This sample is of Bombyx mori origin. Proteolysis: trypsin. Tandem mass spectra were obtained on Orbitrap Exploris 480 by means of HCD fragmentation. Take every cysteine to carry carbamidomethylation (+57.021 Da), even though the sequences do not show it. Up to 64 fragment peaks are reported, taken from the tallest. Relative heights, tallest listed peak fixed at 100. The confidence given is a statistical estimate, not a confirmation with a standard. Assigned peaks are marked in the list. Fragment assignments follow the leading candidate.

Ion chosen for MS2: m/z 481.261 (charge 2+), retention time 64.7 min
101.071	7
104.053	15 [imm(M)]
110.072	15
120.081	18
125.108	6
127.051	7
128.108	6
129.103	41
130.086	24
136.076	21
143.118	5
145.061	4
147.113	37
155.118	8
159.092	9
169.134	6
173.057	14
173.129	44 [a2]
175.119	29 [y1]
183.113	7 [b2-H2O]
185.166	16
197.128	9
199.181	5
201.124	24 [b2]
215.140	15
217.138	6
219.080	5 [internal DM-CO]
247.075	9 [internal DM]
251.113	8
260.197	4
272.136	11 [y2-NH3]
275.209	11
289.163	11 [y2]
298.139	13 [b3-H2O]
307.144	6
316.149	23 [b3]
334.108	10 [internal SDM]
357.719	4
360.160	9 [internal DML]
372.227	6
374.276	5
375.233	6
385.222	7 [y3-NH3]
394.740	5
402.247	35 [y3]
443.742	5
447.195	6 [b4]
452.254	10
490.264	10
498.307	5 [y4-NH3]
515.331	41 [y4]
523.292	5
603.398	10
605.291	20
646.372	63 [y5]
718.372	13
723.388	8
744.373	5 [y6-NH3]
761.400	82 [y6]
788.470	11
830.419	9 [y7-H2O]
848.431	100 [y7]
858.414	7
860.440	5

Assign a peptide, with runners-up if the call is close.
LSDMLLNR (99%)

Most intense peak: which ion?
The signal at m/z 848.431 is annotated y7: the last 7 residues (SDMLLNR), charge 1+.

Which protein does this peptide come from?
Glypican-6 (A0A8R1WF74), residues 89 to 96.